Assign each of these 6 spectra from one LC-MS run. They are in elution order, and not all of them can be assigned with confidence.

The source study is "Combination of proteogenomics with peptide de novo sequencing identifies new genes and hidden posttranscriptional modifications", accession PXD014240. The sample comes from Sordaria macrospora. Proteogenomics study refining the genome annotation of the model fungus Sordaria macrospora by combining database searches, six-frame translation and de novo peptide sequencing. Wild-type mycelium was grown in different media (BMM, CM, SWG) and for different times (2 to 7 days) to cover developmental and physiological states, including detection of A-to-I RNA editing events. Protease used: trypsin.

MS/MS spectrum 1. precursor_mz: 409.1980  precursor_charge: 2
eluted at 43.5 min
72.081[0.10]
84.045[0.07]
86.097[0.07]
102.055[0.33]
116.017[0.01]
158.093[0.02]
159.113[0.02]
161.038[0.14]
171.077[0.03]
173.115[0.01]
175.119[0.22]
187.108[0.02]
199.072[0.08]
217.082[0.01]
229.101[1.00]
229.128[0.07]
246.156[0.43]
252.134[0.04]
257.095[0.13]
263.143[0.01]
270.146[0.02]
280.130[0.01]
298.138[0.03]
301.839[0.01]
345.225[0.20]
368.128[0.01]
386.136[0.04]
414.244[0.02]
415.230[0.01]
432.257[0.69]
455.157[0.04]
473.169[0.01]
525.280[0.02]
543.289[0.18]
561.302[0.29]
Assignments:
y(1) +R	175.119
y(2) +A	246.156
y(3) +V	345.225
y(4) +S	432.257
y(5) +E	561.302
b(2) +C(pyrocam)I	257.095
b(3) +E	386.136
b(4) +S	473.169
y(1)-NH3	158.093
y(2)-NH3	229.128
y(4)-H2O	414.244
y(4)-NH3	415.230
y(5)-H2O	543.289
b(3)-H2O	368.128
b(4)-H2O	455.157
a(1)	116.017
a(2)	229.101
int(SV-CO)	159.113
int(SV)	187.108
int(ES-H2O)	199.072
int(ES)	217.082
imm V	72.081
imm E-H2O	84.045
imm L/I	86.097
imm E	102.055
Ranking:
- C(pyrocam)IESVAR: moderate, 75%

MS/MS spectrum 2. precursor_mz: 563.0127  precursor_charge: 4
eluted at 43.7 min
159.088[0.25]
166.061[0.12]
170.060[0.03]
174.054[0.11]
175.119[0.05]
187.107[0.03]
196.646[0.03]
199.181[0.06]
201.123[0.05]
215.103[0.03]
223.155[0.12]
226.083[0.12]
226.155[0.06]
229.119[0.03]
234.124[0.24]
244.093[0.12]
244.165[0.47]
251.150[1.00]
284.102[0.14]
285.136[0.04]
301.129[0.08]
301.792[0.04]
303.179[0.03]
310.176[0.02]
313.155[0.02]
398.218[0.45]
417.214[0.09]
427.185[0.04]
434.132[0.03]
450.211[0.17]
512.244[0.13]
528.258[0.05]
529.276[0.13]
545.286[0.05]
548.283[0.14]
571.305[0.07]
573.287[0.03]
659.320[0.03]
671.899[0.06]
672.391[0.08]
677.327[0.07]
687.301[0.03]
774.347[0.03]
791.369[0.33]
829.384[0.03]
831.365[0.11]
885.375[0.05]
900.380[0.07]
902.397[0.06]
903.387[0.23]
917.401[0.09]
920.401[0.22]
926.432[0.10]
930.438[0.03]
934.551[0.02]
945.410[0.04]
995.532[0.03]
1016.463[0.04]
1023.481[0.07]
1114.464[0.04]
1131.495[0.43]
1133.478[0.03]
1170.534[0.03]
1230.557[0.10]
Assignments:
y(2) +PK	244.165
y(4) +NW(kyn)	548.283
y(5) +E	677.327
y(6) +N	791.369
y(7) +E	920.401
b(2) +WN	301.129
b(7)	917.401
b(8) +V	1016.463
b(9) +D	1131.495
b(10) +V	1230.557
y(2)-H2O	226.155
y(3)-NH3	417.214
y(5)-H2O	659.320
y(6)-NH3	774.347
y(7)-H2O	902.397
y(7)-NH3	903.387
b(2)-NH3	284.102
b(7)-NH3	900.380
b(9)-NH3	1114.464
Ranking:
- WNEETKEVDVVENENW(kyn)PK: strong, 90%
Error: -3.0 ppm
Matched intensity: 38%
Bond coverage: 10 of 17

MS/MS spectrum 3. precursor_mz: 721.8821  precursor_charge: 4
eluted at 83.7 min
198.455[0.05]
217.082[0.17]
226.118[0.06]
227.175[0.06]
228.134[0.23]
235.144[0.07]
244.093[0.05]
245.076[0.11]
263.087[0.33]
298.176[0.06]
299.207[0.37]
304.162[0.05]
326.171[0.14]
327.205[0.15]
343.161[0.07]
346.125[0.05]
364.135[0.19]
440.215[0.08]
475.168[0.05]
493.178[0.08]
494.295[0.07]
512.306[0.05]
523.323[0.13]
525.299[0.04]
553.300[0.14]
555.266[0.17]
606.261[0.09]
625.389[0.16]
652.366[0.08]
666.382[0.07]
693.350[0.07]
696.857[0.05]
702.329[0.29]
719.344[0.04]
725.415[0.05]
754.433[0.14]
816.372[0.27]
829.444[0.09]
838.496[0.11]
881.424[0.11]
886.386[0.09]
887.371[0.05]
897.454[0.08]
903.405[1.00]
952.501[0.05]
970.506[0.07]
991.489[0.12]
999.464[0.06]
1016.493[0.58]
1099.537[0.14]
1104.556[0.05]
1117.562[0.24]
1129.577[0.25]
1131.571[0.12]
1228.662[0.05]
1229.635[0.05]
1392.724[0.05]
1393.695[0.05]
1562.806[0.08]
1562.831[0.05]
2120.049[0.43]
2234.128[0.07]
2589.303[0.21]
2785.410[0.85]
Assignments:
y(2) +ER	304.162
y(4) +NH	555.266
y(5) +F	702.329
y(6) +N	816.372
y(7) +S	903.405
y(8) +L	1016.493
y(9) +I	1129.577
y(10) +V	1228.662
y(24)++	1392.724
b(6)	652.366
y(5)-NH3++	343.161
y(7)-NH3	886.386
y(8)-NH3	999.464
int(KGI)	299.207
int(PVE)	326.171
int(PVEN)	440.215
int(PVENL)	553.300
int(PVENLL)	666.382
Ranking:
- VPVENLLGEENKGIYVILSNFNHER with an M+1 precursor: strong, 90%
Matched intensity: 40%
Bond coverage: 10 of 24

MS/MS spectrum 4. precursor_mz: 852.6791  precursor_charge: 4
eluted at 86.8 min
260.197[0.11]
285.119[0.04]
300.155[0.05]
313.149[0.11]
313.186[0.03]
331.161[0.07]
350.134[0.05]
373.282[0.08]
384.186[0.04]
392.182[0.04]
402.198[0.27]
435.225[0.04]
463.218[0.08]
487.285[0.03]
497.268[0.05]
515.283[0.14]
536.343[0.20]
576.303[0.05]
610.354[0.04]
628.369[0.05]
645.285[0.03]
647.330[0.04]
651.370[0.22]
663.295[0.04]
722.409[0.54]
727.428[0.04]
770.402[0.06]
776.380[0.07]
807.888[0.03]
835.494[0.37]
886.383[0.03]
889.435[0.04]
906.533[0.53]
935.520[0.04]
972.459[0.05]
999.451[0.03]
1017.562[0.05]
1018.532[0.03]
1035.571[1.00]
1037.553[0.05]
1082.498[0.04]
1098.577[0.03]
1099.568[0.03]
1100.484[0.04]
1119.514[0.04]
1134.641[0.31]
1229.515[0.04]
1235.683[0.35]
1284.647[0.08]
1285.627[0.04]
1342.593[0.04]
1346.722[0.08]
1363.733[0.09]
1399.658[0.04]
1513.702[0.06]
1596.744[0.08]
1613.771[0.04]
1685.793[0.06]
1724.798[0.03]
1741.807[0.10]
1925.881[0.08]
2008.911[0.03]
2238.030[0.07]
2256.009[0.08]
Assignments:
y(2) +IK	260.197
y(3) +L	373.282
y(4) +Y	536.343
y(5) +D	651.370
y(6) +A	722.409
y(7) +L	835.494
y(8) +A	906.533
y(9) +E	1035.571
y(10) +V	1134.641
y(11) +T	1235.683
y(12) +Q	1363.733
b(3) +TTQ	331.161
b(4) +A	402.198
b(5) +I	515.283
b(6) +L	628.369
b(7) +V	727.428
b(9) +AH	935.520
b(10) +Y	1098.577
b(12) +GE	1284.647
b(14) +NN(deam)	1513.702
b(15)++ +T	807.888
b(16) +A	1685.793
b(19)++ +GNS	972.459
y(9)-H2O	1017.562
y(9)-NH3	1018.532
y(12)-NH3	1346.722
b(3)-H2O	313.149
b(4)-H2O	384.186
b(5)-H2O	497.268
b(6)-H2O	610.354
b(15)-H2O	1596.744
b(17)-H2O	1724.798
b(19)-H2O	1925.881
a(5)	487.285
int(VEA)	300.155
int(QAI)	313.186
int(YGE)	350.134
int(DYL)	392.182
int(LADY)	463.218
Ranking:
- TTQAILVAHYGENN(deam)TAGNSTQTVEALADYLIK: weak, 50%
- TTQAILVAHYGEN(deam)NTAGNSTQTVEALADYLIK: weak, 45%
Same sequence; the site is what is uncertain.

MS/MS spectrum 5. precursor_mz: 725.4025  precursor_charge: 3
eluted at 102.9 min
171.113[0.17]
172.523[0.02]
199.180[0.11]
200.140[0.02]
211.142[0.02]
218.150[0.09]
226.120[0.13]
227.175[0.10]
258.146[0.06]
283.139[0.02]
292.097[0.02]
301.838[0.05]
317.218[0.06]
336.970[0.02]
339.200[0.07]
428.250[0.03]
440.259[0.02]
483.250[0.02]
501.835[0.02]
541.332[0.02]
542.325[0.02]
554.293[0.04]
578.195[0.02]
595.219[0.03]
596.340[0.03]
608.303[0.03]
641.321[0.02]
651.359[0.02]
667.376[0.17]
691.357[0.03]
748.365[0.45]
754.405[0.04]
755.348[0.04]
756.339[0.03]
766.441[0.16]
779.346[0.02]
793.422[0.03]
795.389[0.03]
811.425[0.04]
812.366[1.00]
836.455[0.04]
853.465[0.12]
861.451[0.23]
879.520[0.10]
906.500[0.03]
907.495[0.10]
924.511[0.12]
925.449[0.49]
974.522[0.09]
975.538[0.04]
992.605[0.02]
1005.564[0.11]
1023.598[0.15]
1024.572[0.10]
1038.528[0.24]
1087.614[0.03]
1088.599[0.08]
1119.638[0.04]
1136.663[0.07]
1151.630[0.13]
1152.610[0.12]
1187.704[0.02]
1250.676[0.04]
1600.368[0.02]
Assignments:
y(2) +AK	218.150
y(3) +V	317.218
y(5) +M(diox)Q	608.303
y(6) +M(ox)	755.348
y(7) +G	812.366
y(8) +L	925.449
y(9) +I	1038.528
y(10) +I	1151.630
y(11) +V	1250.676
b(2) +GL	171.113
b(3) +S	258.146
b(5) +PQ	483.250
b(6) +I	596.340
b(8) +TN	811.425
b(9) +L	924.511
b(10) +V	1023.598
b(11) +I	1136.663
y(2)-H2O	200.140
y(4)-NH3	428.250
y(7)-CH4SO	748.365
y(8)-CH4SO	861.451
y(10)-CH4SO	1087.614
b(8)-H2O	793.422
b(9)-H2O	906.500
b(9)-NH3	907.495
b(10)-H2O	1005.564
b(11)-NH3	1119.638
int(II-CO)	199.180
int(PQ)	226.120
int(II)	227.175
int(M(diox)Q)	292.097
int(PQI)	339.200
int(PQITN)	554.293
int(PQITNL)	667.376
Ranking:
- GLSPQITNLVIILGM(ox)M(diox)QVAK: strong, 90%
Error: +0.3 ppm
Matched intensity: 76%
Bond coverage: 14 of 19

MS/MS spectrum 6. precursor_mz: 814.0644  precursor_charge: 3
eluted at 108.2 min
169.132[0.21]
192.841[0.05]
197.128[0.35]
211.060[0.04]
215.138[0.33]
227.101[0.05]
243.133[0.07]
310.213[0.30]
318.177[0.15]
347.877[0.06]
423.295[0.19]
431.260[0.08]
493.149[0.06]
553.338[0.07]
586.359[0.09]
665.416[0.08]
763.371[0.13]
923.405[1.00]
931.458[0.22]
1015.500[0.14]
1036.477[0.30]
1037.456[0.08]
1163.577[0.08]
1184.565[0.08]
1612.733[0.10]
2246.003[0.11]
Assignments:
y(3) +GNK	318.177
y(4) +L	431.260
y(6) +NW(diox)	763.371
y(7) +C(cam)	923.405
y(8) +I	1036.477
y(14)	1612.733
b(2) +EI	243.133
b(6)	665.416
a(2)	215.138
int(PV-CO)	169.132
int(PV)	197.128
int(IPV)	310.213
int(IPVL)	423.295
int(C(cam)NW(diox))	493.149
int(PVLIY)	586.359
Ranking:
- EIPVLIYAGDADFIC(cam)NW(diox)LGNK: weak, 40%